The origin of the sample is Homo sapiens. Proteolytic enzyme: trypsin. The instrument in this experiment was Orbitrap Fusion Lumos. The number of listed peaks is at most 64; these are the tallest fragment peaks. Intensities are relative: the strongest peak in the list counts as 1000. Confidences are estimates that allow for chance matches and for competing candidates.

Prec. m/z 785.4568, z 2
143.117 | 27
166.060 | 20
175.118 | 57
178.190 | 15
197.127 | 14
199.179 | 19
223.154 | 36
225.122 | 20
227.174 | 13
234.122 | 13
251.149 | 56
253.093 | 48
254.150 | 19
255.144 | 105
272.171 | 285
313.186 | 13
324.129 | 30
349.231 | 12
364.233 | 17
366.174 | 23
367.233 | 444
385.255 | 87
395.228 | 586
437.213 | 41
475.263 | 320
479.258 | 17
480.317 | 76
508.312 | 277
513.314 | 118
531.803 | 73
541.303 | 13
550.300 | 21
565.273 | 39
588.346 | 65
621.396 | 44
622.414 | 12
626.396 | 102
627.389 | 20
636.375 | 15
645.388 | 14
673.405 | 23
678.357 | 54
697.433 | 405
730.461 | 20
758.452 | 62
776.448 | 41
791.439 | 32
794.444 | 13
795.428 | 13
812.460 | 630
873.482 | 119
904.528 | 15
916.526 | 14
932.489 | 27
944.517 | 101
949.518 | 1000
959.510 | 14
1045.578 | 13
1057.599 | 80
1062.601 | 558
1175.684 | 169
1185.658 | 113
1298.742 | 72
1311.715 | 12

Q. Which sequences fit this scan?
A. (pyro)-QLGLLLHDAIQIPR
Assignment confidence: 99%

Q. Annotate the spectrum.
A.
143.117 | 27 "none"
166.060 | 20 "none"
175.118 | 57 "y1+"
178.190 | 15 "none"
197.127 | 14 "a2+"
199.179 | 19 "internal-LL-CO"
223.154 | 36 "internal-LH-CO"
225.122 | 20 "b2+"
227.174 | 13 "internal-LL"
234.122 | 13 "none"
251.149 | 56 "internal-LH"
253.093 | 48 "internal-HD"
254.150 | 19 "a3+"
255.144 | 105 "y2-NH3+"
272.171 | 285 "y2+"
313.186 | 13 "internal-AIQ"
324.129 | 30 "internal-HDA"
349.231 | 12 "none"
364.233 | 17 "internal-LLH"
366.174 | 23 "internal-LHD"
367.233 | 444 "a4+"
385.255 | 87 "y3+"
395.228 | 586 "b4+"
437.213 | 41 "internal-LHDA"
475.263 | 320 "y8++"
479.258 | 17 "internal-LLHD"
480.317 | 76 "a5+"
508.312 | 277 "b5+"
513.314 | 118 "y4+"
531.803 | 73 "y9++"
541.303 | 13 "none"
550.300 | 21 "none"
565.273 | 39 "none"
588.346 | 65 "y10++"
621.396 | 44 "b6+"
622.414 | 12 "none"
626.396 | 102 "y5+"
627.389 | 20 "none"
636.375 | 15 "y11-NH3++"
645.388 | 14 "none"
673.405 | 23 "y12++"
678.357 | 54 "none"
697.433 | 405 "y6+"
730.461 | 20 "a7+"
758.452 | 62 "b7+"
776.448 | 41 "parent-H2O++"
791.439 | 32 "none"
794.444 | 13 "y7-H2O+"
795.428 | 13 "y7-NH3+"
812.460 | 630 "y7+"
873.482 | 119 "b8+"
904.528 | 15 "none"
916.526 | 14 "a9+"
932.489 | 27 "y8-NH3+"
944.517 | 101 "b9+"
949.518 | 1000 "y8+"
959.510 | 14 "none"
1045.578 | 13 "y9-NH3+"
1057.599 | 80 "b10+"
1062.601 | 558 "y9+"
1175.684 | 169 "y10+"
1185.658 | 113 "b11+"
1298.742 | 72 "b12+"
1311.715 | 12 "none"

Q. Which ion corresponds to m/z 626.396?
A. The ion observed at m/z 626.396 is y5+. It represents the last 5 residues (IQIPR), charge 1+.